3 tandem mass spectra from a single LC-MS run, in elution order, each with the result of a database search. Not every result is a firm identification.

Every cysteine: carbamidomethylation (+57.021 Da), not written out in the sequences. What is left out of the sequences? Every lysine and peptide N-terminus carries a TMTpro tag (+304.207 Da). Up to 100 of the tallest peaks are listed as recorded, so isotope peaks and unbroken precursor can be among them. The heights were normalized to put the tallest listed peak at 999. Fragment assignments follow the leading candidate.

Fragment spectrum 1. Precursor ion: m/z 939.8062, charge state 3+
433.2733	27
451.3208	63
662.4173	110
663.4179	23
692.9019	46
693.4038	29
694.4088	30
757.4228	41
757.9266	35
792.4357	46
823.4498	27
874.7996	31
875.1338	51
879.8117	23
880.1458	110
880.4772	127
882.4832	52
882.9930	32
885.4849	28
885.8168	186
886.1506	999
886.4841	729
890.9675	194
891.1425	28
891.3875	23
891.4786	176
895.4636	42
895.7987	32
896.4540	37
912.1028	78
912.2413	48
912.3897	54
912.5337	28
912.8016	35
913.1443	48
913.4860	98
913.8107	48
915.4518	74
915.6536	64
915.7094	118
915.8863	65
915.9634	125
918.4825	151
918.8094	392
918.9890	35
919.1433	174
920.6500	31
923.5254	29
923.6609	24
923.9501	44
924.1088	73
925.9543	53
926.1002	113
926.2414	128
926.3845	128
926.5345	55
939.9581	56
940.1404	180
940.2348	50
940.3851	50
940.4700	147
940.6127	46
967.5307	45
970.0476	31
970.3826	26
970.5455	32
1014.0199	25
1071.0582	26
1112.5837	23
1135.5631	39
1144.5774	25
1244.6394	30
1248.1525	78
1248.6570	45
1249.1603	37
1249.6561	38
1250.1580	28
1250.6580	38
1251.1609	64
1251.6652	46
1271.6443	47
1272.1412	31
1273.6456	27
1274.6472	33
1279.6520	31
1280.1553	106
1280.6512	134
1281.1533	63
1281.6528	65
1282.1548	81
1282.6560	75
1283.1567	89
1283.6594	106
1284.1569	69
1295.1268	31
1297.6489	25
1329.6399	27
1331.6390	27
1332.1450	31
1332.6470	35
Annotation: 451.32 y1 +K; 694.41 y3 +NE; 823.45 y4 +E; 692.90 y6^2 +KE; 757.42 y7^2 +E; 433.27 b1 +Q; 693.40 y6^2 M+1; 757.93 y7^2 M+1
Best match: QM(+15.99)SVELES(+79.97)EKEENEK
Conf.: fairly confident, 90%
Also possible: n/a
Error: -0.2 ppm; Bond coverage: 6 of 14; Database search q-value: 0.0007

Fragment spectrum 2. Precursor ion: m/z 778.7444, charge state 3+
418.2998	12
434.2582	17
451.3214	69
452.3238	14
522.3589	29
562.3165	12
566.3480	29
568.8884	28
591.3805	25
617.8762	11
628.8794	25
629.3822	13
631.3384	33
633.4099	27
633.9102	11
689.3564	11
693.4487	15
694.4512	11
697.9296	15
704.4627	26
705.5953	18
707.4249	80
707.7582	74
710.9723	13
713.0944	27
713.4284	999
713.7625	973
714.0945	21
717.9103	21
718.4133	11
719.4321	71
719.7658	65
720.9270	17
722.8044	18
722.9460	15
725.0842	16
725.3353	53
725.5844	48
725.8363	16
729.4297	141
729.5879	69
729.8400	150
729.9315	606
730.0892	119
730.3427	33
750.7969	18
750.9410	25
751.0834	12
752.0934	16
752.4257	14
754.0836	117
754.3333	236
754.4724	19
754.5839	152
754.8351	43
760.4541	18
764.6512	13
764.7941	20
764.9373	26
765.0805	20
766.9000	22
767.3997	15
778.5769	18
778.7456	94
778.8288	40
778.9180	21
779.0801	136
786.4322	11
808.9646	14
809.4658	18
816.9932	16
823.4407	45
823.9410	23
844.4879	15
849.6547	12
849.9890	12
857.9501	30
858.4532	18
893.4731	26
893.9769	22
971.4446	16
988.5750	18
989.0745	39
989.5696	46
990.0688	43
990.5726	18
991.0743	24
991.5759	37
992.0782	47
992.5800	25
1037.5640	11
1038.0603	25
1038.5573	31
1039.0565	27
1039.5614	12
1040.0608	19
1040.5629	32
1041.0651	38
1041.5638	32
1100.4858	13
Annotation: 451.32 y1 +K; 522.36 y2 +A; 689.36 y3 +S(+79.97); 617.88 y5^2 +KL; 434.26 b1 +E; 562.32 b2 +Q; 971.44 b5 +S(+79.97)LE; 1100.49 b6 +E; 766.90 b7^2 +K; 823.44 b8^2 +L; 591.38 y3-98; 704.46 y4-98; 568.89 y5-98^2; 633.41 y6-98^2; 697.93 y7-98^2; 754.47 y8-98^2; 631.34 b3-98; 717.91 b7-98^2; 857.95 b9-98^2; 893.47 b10-98^2; 778.75 p^3; 452.32 y1 M+1; 633.91 y6-98^2 M+1; 718.41 b7-98^2 M+1; 767.40 b7^2 M+1; 779.08 p^3 M+1; 823.94 b8^2 M+1; 858.45 b9-98^2 M+1; 893.98 b10-98^2 M+1
Best match: EQS(+79.97)LEEKLS(+79.97)AK
Conf.: fairly confident, 90%
Also possible: n/a
Error: +0.5 ppm; Bond coverage: 8 of 10; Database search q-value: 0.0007

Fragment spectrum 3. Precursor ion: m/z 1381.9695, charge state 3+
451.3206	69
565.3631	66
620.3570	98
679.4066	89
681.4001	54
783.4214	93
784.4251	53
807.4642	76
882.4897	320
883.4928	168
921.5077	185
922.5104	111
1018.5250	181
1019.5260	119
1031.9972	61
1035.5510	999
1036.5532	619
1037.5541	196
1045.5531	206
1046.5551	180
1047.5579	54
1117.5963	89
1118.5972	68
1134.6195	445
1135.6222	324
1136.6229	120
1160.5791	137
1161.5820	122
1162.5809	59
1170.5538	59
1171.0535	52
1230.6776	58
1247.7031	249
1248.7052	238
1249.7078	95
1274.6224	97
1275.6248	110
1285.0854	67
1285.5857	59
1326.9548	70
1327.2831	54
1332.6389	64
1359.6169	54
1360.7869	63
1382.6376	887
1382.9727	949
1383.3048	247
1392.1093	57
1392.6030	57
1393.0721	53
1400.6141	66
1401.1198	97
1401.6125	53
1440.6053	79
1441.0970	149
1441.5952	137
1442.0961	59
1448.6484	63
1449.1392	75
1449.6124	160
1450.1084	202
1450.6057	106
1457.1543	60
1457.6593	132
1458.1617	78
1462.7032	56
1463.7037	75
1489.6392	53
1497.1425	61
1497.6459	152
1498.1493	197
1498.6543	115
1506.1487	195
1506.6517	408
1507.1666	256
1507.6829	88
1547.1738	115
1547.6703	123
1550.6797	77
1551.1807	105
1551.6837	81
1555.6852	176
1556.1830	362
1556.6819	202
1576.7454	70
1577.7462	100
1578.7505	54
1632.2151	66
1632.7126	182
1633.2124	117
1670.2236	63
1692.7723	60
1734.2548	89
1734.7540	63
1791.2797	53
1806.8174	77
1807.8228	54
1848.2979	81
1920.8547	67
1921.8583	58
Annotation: 451.32 y1 +K; 565.36 y2 +N; 679.41 y3 +N; 807.46 y4 +Q; 921.51 y5 +N; 1035.55 y6 +N; 1134.62 y7 +V; 1247.70 y8 +L; 1360.79 y9 +L; 620.36 b3 +SID; 783.42 b4 +Y; 882.49 b5 +V; 1045.55 b6 +Y; 1160.58 b7 +D; 1274.62 b8 +N; 1462.70 b10 +TS; 1576.75 b11 +N; 1018.53 y6-17; 1117.60 y7-17; 1230.68 y8-17; 784.43 b4 M+1; 883.49 b5 M+1; 922.51 y5 M+1; 1019.53 y6-17 M+1; 1036.55 y6 M+1; 1037.55 y6 M+2; 1046.56 b6 M+1; 1047.56 b6 M+2; 1118.60 y7-17 M+1; 1135.62 y7 M+1; 1136.62 y7 M+2; 1161.58 b7 M+1; 1162.58 b7 M+2; 1248.71 y8 M+1; 1249.71 y8 M+2; 1275.62 b8 M+1; 1463.70 b10 M+1; 1577.75 b11 M+1; 1578.75 b11 M+2
Best match: SIDYVYDNTSNDNNYFT(+79.97)DEELLVNNQNNK
Conf.: tentative, 55%
Also possible: SIDYVYDNTSNDNNY(+79.97)FTDEELLVNNQNNK (tentative, 45%)
The fragments leave the site open.

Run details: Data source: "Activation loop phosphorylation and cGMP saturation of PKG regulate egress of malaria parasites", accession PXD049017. The sample was obtained from Plasmodium falciparum 3D7. Experimental condition: strain: 3D7; material: schizonts; treatment: compound 2 for 2 h then washout for 15 min; extract: phosphopeptides (SMOAC TiO2 and Fe-NTA), high pH reversed-phase fraction; tmt mix: PKG-GFP control, pkg T695A and pkg T695E lines (rapamycin treated), 3 biological x 2 technical replicates; fraction: 4. The protein sample was treated with trypsin for digestion. The fragmentation method was CID, and the measurements were made on Orbitrap Eclipse.